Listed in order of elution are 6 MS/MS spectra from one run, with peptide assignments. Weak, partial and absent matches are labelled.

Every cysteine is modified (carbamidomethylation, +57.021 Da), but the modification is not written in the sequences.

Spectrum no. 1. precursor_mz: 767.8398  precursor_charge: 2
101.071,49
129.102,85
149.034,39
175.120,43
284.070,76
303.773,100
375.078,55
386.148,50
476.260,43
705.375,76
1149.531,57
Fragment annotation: 101.071 is immonium Q | 175.120 is y1 | 386.148 is b3 | 705.375 is y6 | 1149.531 is y11
Match: CPQGQSGDALVSCR (prob. 0.60); or something else (prob. 0.40)
Measured neutral mass: 1533.665 Da

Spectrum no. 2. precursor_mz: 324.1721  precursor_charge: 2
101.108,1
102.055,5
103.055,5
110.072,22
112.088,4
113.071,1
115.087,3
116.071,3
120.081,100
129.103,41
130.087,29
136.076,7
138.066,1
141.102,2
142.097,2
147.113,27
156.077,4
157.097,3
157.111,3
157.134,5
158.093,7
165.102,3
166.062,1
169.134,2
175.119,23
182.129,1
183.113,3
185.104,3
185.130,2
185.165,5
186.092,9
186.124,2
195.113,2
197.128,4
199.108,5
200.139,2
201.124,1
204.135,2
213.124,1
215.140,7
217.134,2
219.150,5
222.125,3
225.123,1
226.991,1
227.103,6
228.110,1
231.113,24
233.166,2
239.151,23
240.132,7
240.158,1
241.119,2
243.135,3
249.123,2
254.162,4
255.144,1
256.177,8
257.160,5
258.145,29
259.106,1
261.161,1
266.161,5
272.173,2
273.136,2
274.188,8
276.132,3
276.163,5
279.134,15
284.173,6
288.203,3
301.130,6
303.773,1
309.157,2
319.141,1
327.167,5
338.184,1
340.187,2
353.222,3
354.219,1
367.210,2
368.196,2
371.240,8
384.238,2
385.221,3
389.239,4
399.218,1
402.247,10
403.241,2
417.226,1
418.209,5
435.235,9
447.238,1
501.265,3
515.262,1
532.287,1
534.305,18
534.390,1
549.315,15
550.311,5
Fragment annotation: nothing assigned
Match: unassigned
Measured neutral mass: 646.330 Da

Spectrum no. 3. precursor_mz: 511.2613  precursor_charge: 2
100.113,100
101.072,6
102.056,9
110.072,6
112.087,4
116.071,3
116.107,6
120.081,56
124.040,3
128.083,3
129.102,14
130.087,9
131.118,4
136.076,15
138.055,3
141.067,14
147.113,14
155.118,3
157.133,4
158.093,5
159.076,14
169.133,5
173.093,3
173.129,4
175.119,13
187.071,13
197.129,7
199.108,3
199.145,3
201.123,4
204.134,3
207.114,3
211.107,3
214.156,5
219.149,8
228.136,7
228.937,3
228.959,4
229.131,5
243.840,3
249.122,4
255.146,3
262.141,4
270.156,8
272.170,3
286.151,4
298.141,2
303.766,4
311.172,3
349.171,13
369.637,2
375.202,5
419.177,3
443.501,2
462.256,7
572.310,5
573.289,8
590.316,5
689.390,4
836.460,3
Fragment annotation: nothing assigned
Match: unknown
Measured neutral mass: 1020.508 Da

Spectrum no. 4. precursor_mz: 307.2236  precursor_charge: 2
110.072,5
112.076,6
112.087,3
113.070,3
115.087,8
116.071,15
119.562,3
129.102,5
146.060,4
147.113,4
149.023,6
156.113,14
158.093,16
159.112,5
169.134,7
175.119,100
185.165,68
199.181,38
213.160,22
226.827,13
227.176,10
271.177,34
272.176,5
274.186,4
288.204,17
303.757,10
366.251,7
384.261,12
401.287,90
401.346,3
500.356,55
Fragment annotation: nothing assigned
Match: unidentified
Measured neutral mass: 612.433 Da

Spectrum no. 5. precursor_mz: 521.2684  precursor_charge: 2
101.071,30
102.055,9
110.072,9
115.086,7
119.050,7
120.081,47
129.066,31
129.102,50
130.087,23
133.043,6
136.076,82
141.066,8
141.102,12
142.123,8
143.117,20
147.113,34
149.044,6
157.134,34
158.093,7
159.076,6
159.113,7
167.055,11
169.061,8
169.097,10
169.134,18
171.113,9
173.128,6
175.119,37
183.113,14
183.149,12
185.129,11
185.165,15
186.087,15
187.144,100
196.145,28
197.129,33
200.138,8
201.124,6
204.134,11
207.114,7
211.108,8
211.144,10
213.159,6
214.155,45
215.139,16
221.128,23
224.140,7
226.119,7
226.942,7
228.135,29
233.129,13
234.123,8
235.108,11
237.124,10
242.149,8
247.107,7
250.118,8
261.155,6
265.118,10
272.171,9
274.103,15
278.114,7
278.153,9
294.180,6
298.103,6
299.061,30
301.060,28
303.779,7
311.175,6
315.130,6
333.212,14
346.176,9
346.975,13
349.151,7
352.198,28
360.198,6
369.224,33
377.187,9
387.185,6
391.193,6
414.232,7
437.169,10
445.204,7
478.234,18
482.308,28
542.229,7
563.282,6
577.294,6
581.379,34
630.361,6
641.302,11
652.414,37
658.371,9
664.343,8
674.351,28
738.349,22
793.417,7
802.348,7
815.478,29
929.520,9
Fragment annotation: 129.102 is y1-H2O | 130.087 is y1-NH3 | 136.076 is immonium Y | 147.113 is y1 | 187.144 is a2 | 197.129 is b2-H2O | 215.139 is b2 | 278.153 is y2 | 563.282 is y5
Match: TIYTGDLMK (prob. 0.75); or something else (prob. 0.25)
Measured neutral mass: 1040.522 Da

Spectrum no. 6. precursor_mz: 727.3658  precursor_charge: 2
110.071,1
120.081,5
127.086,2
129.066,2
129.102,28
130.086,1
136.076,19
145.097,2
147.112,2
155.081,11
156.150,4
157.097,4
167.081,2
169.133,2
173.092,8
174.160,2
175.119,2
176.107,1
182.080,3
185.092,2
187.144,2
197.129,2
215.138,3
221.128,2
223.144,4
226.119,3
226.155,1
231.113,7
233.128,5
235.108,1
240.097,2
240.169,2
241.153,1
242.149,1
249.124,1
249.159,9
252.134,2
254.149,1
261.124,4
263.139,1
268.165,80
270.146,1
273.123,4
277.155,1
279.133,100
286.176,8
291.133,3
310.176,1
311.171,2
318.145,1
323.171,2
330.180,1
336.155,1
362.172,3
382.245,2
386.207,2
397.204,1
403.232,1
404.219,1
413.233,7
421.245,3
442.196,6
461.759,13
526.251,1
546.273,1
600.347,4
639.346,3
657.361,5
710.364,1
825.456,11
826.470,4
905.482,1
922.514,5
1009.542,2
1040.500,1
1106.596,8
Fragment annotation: nothing assigned
Match: none found
Measured neutral mass: 1452.717 Da

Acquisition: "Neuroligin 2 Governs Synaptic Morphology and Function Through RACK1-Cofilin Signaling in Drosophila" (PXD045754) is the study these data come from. The sample was sourced from Drosophila melanogaster. The study asks how Drosophila Neuroligin 2 (DNlg2) controls F-actin assembly at the neuromuscular junction. Mass spectrometry was used to find DNlg2-interacting proteins. One experiment used GFP-Trap pull-down of EGFP-tagged DNlg2 against a GFP-only control. The other used GST pull-downs of the extracellular and intracellular DNlg2 fragments incubated with adult fly head lysate. Recorded for this sample: extract: affinity pull-down. The digestion used trypsin. Instrument: Q Exactive; fragmentation: HCD.